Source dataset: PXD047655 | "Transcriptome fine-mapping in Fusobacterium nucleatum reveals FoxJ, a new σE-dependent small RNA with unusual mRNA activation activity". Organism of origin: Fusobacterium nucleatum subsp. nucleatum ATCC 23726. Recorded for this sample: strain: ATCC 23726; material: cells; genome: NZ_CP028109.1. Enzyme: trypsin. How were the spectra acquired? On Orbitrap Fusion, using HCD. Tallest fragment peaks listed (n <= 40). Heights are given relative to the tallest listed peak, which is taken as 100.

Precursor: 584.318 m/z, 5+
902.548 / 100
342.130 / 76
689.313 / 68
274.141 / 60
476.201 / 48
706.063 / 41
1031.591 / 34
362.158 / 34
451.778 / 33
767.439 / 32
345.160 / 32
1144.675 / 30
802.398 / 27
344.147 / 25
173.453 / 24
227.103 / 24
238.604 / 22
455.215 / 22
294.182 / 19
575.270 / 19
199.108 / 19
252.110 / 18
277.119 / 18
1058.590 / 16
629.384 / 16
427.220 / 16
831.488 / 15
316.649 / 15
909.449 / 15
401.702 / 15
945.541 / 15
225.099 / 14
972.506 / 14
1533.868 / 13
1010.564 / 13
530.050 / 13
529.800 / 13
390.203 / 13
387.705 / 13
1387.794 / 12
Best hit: SHHNVGGLPEDLKFELLEPLRELFK, 99%
Modified residues: none | Share of listed intensity explained: 82% | Cleavages seen: 15 of 24 | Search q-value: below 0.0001 | From protein: GMP synthase [glutamine-hydrolyzing] (guaA, Q8RDR4) | Position in protein: 344-368
Ion assignments: internal PE-28 199.11; b2 225.10; internal PE 227.10; b4^2+ 238.60; internal HN 252.11; internal FE 277.12; y2 294.18; b6^2+ 316.65; internal PED 342.13; b3-18 344.15; b7^2+ 345.16; b3 362.16; internal FEL 390.20; b8^2+ 401.70; y7^2+ 451.78; internal LPED 455.22; b4 476.20; b5 575.27; y10^2+ 629.38; b7 689.31; y17^3+ 706.06; y12^2+ 767.44; b8 802.40; y13^2+ 831.49; y7 902.55; y15^2+ 945.54; y8 1031.59; y17^2+ 1058.59; y9 1144.68; y12 1533.87